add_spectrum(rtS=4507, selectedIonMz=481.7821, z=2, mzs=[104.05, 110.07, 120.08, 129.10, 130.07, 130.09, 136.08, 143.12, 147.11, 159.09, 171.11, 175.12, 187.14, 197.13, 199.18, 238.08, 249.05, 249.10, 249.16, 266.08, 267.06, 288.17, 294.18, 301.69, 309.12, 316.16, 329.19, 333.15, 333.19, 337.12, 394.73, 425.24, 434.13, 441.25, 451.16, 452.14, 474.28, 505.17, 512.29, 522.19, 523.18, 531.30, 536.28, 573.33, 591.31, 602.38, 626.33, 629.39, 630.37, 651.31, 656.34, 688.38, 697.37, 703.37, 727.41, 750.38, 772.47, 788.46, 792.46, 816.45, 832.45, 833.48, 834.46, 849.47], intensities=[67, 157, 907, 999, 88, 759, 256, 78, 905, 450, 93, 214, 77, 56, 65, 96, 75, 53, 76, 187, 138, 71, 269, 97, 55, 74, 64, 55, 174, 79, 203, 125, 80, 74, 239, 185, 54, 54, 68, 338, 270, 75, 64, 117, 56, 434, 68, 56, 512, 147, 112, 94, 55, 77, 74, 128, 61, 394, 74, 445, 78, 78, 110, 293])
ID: LGFRGVWK (very strong)
Mods: none; Theoretical neutral mass: 961.5498 Da; Matched intensity: 58%; Bond coverage: 6 of 7; Species: Mus musculus; Residues whose order the peaks leave open: F3-R4
Peak identities: 120.08 (Imm-F), 129.10 (y(1)-H2O), 130.09 (y(1)-NH3), 143.12 (a(2)), 147.11 (y(1)), 159.09 (Imm-W), 171.11 (b(2)), 316.16 (y(2)-NH3), 333.19 (y(2)), 425.24 (y(7)++), 474.28 (b(4)), 531.30 (b(5)), 602.38 (a(6)), 630.37 (b(6)), 788.46 (a(7)), 792.46 (y(6)), 816.45 (b(7)), 832.45 (y(7)-NH3), 849.47 (y(7))

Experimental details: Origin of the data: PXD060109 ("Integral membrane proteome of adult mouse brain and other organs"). organism=Mus musculus. Recorded for this sample: genotype: wild type; material: heart; extract: integral membrane fraction (carbonate-extracted); time: adult. Enzymatic digestion was performed using trypsin.